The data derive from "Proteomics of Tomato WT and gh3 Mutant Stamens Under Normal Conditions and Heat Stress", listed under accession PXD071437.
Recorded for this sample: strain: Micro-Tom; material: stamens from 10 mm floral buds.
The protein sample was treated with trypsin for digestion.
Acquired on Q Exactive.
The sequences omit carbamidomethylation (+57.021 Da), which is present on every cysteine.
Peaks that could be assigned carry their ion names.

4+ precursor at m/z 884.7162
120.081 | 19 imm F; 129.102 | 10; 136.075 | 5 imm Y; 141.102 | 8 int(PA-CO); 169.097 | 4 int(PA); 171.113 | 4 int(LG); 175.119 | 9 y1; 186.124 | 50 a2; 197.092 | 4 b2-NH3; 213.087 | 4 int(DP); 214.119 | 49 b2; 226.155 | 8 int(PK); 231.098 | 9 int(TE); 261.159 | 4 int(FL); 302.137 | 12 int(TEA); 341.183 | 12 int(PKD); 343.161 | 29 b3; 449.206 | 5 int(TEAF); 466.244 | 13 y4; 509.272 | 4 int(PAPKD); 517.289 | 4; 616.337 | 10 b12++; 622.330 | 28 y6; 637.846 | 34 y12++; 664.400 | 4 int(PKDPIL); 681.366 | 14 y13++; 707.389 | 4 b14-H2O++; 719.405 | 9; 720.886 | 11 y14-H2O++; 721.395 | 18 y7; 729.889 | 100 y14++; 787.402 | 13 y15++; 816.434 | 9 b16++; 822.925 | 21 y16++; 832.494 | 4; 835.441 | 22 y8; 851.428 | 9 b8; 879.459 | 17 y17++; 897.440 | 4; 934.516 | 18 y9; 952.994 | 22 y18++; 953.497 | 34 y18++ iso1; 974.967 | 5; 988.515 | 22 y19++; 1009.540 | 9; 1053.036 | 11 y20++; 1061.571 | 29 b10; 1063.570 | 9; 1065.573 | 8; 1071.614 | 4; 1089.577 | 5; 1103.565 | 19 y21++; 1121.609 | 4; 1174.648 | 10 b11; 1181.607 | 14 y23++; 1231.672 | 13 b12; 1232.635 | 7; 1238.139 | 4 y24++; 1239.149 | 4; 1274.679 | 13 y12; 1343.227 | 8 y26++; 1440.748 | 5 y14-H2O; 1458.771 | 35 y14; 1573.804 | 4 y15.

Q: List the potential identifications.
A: NVEPAPKDPILGVTEAFLADPSPDKVNVGVGAYR [0.99]

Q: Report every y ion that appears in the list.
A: y1, y4, y6, y7, y8, y9, y12, y13, y14, y15, y16, y17, y18, y19, y20, y21, y23, y24 and y26.

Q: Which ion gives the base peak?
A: The ion y14++ gives the peak at m/z 729.889; it corresponds to the last 14 residues (PSPDKVNVGVGAYR), charge 2+.

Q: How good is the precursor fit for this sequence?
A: Compared with the calculated m/z (884.7162), the error amounts to 0.0 ppm.

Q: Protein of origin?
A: Aspartate aminotransferase (LOC101244094, A0A3Q7HD29), residues 30 to 63.